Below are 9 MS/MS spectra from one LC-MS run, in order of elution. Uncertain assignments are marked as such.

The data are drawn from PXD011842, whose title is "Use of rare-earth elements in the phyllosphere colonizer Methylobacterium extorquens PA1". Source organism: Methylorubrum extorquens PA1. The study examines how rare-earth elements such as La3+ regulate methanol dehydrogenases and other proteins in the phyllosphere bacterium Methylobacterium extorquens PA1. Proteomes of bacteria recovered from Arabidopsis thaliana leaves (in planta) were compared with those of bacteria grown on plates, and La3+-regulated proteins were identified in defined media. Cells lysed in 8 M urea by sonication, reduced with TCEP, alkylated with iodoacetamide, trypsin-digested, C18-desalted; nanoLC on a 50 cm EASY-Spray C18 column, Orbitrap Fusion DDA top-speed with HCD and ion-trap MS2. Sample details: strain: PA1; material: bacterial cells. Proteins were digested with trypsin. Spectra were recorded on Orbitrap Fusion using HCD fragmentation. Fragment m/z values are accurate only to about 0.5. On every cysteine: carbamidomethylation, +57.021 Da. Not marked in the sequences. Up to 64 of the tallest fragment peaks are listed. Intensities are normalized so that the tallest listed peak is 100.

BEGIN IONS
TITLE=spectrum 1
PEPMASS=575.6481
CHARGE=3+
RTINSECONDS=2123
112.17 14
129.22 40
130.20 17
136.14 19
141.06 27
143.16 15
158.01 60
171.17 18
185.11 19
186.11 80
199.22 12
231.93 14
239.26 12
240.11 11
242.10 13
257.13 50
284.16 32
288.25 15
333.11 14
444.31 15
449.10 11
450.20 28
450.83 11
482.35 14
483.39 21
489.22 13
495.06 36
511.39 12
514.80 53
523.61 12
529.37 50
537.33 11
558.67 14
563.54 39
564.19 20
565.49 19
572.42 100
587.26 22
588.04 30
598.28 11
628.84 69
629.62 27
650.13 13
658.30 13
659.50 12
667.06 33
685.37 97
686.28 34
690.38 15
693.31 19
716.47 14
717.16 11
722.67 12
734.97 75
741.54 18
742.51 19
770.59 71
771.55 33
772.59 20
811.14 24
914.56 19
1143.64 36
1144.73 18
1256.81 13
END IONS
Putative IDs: {"NAAVLIN[Deamidated]NQKEPVGTR": "medium", "NAAVLINN[Deamidated]QKEPVGTR": "very low"}
The fragments leave the site open.
From protein: Large ribosomal subunit protein uL14 (rplN, A9W4T0) | Organism: Methylorubrum extorquens
Identified fragments under the best match: 572.42: y10^2, 685.37: y12^2, 186.11: b2, 734.97: y13^2, 770.59: y14^2, 628.84: y11^2, 158.01: a2, 514.80: y9^2, 529.37: y5, 257.13: b3, 129.22: b3^2, 1143.64: y10, 914.56: y8, 1144.73: y10 M+1, 716.47: b14-H2O^2, 333.11: y3, 1256.81: y11, 658.30: y6, 511.39: y5-H2O

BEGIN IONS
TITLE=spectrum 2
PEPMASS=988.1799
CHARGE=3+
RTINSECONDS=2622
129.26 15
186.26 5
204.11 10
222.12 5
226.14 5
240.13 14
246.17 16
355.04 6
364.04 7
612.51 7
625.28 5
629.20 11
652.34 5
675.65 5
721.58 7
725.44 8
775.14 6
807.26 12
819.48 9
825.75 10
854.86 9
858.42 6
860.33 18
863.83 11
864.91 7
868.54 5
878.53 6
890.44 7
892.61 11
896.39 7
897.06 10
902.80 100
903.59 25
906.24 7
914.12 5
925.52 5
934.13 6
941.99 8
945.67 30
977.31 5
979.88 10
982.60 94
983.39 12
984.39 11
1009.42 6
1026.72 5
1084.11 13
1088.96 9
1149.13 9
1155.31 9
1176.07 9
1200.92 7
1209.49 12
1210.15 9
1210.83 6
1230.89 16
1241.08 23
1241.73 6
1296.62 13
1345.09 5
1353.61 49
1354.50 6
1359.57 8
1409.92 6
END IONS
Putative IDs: {"EKPQEGEIVAVGPGARDEQGRVN[Deamidated]ALDVK": "low", "EKPQEGEIVAVGPGARDEQ[Deamidated]GRVNALDVK": "very low"}
The fragments leave the site open.
Identified fragments under the best match: 902.80: y26^3, 1353.61: y26^2, 1241.08: y24^2, 246.17: y2, 240.13: b2-H2O, 1209.49: b23^2, 863.83: y16^2, 1176.07: y23^2, 612.51: b5, 858.42: b17-H2O^2, 355.04: b3, 977.31: y19^2, 1026.72: y20^2, 652.34: b6-NH3

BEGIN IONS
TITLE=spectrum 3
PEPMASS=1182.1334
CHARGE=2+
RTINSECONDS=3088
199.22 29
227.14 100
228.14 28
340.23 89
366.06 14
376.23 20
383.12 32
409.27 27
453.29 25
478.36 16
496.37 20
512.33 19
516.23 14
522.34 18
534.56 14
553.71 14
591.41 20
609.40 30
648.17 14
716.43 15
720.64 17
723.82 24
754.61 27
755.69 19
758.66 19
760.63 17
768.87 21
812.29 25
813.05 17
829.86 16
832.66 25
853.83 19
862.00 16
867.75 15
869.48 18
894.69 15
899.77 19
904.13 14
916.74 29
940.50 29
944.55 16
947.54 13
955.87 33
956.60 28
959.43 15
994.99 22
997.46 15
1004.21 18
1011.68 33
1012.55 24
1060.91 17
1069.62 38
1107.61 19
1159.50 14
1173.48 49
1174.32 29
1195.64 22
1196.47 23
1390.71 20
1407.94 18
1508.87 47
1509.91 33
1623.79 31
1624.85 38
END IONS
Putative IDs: {"IIIISSINGQKGQAGQ[Deamidated]TNYSAAK": "very low", "IIIISSINGQKGQAGQTN[Deamidated]YSAAK": "very low", "IIIISSIN[Deamidated]GQKGQAGQTNYSAAK": "very low"}
The fragments leave the site open.
Identified fragments under the best match: 227.14: b2, 340.23: b3, 1173.48: p-H2O^2, 1624.85: y16 M+1, 955.87: y19^2, 1011.68: y10, 1623.79: y16, 609.40: b6-H2O, 199.22: a2, 940.50: y9, 754.61: y7, 453.29: b4, 1012.55: y10 M+1, 1196.47: y12, 376.23: y4, 512.33: a5, 522.34: b5-H2O or y5-NH3, 894.69: b9-NH3

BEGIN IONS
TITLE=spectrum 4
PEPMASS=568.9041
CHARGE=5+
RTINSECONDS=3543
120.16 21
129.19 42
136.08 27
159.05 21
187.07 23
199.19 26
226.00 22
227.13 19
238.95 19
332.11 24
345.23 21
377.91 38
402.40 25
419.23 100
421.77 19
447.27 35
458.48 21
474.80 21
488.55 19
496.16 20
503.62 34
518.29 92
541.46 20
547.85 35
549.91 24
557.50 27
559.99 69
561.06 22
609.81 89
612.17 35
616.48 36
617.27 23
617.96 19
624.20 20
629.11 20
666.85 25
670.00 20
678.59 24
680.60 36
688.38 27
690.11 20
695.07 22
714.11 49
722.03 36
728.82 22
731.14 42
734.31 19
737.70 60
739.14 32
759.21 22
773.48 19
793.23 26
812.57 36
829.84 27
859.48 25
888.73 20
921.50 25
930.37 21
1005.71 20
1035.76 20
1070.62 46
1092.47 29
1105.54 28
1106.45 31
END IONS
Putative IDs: {"LLTHPDRN[Deamidated]GIVYTLDRTDGALVSANK": "fairly high"}
Formula: C123H202N36O41 | Mass error: +0.5 ppm | Matched intensity: 44% | Bonds covered: 12 of 25
Identified fragments: 419.23: y4, 518.29: y5, 609.81: b11^2, 559.99: b10^2, 737.70: b20^3, 714.11: b19^3, 731.14: y14^2, 129.19: y1-H2O, 722.03: y20^3 or y14-H2O^2, 680.60: y13^2, 812.57: y15^2, 447.27: b4-H2O, 503.62: b9^2, 1105.54: b20^2, 136.08: Y immonium, 199.19: a2, 332.11: y3, 759.21: y8, 474.80: b8^2

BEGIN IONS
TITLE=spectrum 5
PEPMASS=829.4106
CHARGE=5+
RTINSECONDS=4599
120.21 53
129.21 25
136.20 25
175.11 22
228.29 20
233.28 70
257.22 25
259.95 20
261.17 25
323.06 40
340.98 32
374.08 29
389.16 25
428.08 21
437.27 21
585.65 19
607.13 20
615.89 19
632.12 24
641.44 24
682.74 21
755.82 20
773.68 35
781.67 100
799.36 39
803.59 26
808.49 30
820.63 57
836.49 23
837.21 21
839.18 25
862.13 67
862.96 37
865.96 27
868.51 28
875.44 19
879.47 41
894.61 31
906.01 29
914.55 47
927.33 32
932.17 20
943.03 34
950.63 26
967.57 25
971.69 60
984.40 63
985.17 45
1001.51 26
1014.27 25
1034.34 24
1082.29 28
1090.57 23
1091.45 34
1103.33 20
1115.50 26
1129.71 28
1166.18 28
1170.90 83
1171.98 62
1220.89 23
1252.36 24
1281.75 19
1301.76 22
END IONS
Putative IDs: {"LFQQLGLMTAKPVLYVCNVDEGDADKGN[Deamidated]DKSQAVFDR": "very low", "LFQQLGLMTAKPVLYVCN[Deamidated]VDEGDADKGNDKSQAVFDR": "very low"}
The fragments leave the site open.
Identified fragments under the best match: 1170.90: y21^2, 233.28: a2, 984.40: y18^2, 971.69: y26^3, 120.21: F immonium, 1091.45: y20^2, 868.51: y23^3, 950.63: y8, 1115.50: y30^3, 261.17: b2, 389.16: b3, 1014.27: y27^3, 136.20: Y immonium, 1034.34: y19^2, 1252.36: y34^3, 1220.89: y22^2, 175.11: y1, 437.27: y3, 607.13: y5

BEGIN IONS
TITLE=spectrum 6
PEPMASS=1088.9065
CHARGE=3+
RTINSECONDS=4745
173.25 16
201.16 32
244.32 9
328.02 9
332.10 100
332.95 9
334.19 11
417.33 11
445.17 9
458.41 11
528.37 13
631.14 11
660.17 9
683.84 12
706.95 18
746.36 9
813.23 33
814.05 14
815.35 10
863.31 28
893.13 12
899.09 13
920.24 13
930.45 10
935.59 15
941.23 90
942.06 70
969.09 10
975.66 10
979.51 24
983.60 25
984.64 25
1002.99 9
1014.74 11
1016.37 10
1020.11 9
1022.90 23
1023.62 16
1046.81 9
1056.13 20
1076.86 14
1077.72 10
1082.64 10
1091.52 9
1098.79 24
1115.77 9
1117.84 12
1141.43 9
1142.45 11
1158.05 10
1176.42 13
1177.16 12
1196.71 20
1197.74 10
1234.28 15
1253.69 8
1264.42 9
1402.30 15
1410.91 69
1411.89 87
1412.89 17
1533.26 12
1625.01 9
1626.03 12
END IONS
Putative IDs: {"TVMIPEENAKDIAEVPDSVKN[Deamidated]GLEIIPVSR": "medium"}
Identified fragments: 332.10: b3, 941.23: y26^3, 1410.91: y26^2, 813.23: y15^2, 201.16: b2, 983.60: y9, 1098.79: y10, 706.95: b13^2 or y13^2, 173.25: a2, 1076.86: y20^2, 899.09: b25^3, 1176.42: y22^2, 1533.26: y28^2, 417.33: a4, 458.41: y4, 969.09: b27^3, 445.17: b4, 1020.11: b19^2, 1625.01: y15

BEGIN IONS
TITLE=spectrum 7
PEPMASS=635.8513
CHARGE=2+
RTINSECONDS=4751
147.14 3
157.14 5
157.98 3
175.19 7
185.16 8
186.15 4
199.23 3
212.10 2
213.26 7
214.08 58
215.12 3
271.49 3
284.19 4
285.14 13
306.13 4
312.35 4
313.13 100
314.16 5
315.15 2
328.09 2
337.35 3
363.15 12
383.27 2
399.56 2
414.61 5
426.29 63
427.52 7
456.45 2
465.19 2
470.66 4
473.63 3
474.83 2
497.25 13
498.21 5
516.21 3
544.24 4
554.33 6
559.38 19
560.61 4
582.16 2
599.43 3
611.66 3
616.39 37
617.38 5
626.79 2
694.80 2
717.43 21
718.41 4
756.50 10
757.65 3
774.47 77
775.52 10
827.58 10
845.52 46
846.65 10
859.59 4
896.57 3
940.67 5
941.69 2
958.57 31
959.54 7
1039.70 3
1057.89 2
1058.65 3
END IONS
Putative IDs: {"[Carbamyl]-AVVLAGTGPVGMR": "fairly high"}
Formula: C54H95N17O16S | Mass error: +1.3 ppm | Matched intensity: 81% | Bonds covered: 10 of 12
Identified fragments: 313.13: b3, 774.47: y8, 426.29: b4, 214.08: b2, 845.52: y9, 616.39: y6, 958.57: y10, 717.43: y7, 559.38: y5, 285.14: a3, 497.25: b5, 363.15: y3, 756.50: y8-H2O, 775.52: y8 M+1, 846.65: y9 M+1, 175.19: y1, 959.54: y10 M+1, 554.33: b6, 617.38: y6 M+1, 498.21: b5 M+1, 157.14: y1-H2O, 306.13: y2, 718.41: y7 M+1, 757.65: y8-H2O M+1, 1039.70: y11-H2O, 599.43: y6-NH3

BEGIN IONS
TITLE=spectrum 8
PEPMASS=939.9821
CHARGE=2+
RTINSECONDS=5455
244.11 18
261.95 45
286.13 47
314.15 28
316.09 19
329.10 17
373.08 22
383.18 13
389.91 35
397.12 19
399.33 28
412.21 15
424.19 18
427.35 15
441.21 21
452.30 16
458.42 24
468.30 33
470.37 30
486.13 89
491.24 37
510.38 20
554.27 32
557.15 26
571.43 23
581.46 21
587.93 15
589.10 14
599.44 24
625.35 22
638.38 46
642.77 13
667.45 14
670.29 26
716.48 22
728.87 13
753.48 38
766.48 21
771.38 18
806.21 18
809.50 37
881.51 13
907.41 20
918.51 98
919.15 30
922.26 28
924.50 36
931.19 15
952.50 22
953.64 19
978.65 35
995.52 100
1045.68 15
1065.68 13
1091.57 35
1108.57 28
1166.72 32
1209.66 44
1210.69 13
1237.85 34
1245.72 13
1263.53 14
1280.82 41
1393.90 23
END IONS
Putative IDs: {"LGDAELATLADK[Carbamyl]FTQSR": "fairly high"}
Formula: C80H131N23O29 | Mass error: +0.7 ppm | Matched intensity: 42% | Bonds covered: 10 of 16
Identified fragments: 995.52: y8, 486.13: b5, 286.13: b3, 638.38: y5, 1209.66: y10, 1280.82: y11, 809.50: y6, 491.24: y4, 924.50: y7, 1091.57: y9-NH3, 468.30: b5-H2O, 1108.57: y9, 670.29: b7, 599.44: b6, 1393.90: y12, 907.41: y7-NH3, 244.11: y2-H2O, 771.38: b8, 329.10: a4, 931.19: p-H2O^2, 1210.69: y10 M+1

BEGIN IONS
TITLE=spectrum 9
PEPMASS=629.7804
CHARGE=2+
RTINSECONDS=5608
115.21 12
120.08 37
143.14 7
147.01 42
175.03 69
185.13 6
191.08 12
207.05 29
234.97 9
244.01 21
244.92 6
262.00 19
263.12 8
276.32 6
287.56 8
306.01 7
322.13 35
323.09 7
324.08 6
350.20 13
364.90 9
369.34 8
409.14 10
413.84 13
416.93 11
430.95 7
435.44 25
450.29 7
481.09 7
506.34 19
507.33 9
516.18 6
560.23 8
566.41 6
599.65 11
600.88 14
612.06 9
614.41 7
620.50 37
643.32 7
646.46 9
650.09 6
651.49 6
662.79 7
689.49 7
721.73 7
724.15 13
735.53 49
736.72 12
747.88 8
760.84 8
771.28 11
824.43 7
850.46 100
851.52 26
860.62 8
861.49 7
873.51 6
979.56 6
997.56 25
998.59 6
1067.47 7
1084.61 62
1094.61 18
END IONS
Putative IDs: {"[Carbamyl]-MSFDDNALFR": "fairly high"}
Formula: C54H79N15O18S | Mass error: +1.1 ppm | Matched intensity: 61% | Bonds covered: 7 of 9 | From protein: Succinate--CoA ligase [ADP-forming] subunit beta (mtkA, A0A1S1P402) | Organism: Methylorubrum extorquens
Identified fragments: 850.46: y7, 175.03: b1 or y1, 1084.61: y9, 735.53: y6, 147.01: a1, 620.50: y5, 120.08: F immonium, 322.13: y2, 851.52: y7 M+1, 435.44: y3, 997.56: y8, 244.01: b2-H2O, 262.00: b2, 506.34: y4 or b4-H2O, 736.72: y6 M+1, 416.93: y7-H2O^2, 409.14: b3, 824.43: b7, 979.56: y8-H2O, 998.59: y8 M+1